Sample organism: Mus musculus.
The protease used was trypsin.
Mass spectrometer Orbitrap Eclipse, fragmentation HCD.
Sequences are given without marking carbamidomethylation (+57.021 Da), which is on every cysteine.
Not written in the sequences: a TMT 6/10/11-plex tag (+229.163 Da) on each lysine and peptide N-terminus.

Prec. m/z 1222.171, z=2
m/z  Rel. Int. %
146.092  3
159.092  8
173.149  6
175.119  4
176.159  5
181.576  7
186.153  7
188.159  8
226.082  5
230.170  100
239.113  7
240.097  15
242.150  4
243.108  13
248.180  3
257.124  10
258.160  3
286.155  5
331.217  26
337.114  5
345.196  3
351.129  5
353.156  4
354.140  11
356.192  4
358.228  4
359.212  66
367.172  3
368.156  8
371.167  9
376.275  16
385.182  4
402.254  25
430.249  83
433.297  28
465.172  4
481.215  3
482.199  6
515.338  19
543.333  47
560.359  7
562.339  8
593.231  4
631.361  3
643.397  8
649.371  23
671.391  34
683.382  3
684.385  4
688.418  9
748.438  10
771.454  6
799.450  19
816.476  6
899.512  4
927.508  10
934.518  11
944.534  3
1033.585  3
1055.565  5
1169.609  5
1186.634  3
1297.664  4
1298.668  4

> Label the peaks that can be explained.
whole tag 230.17; b2 430.25; b1 359.21; b3 543.33; b4 671.39; y2 433.30; a1 331.22; a2 402.25; y4 649.37; b5 799.45; a3 515.34; y1 376.28; int QN 243.11; y6 934.52; b6 927.51; int QQ 257.12; y5 748.44; int QQN 371.17; y3 562.34; immonium W 159.09; a4 643.40; a5 771.45; b8 1169.61; b7 1055.57; int VW 286.16; a6 899.51; int NQL 356.19; int IQ 242.15; b9 iso1 1298.67; b9 1297.66; int QQQ 385.18; y4-H2O 631.36; y7 1033.59; int VW-CO 258.16

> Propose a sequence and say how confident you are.
EAIQQQQNQLVWVSEGK
Posterior probability: 99%

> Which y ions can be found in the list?
y1, y2, y3, y4, y5, y6 and y7.

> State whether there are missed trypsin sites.
Missed sites: 0.

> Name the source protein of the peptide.
Tight junction protein 1 (Tjp1, P39447), residues 788 to 804.

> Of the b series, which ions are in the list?
b1, b2, b3, b4, b5, b6, b7, b8 and b9.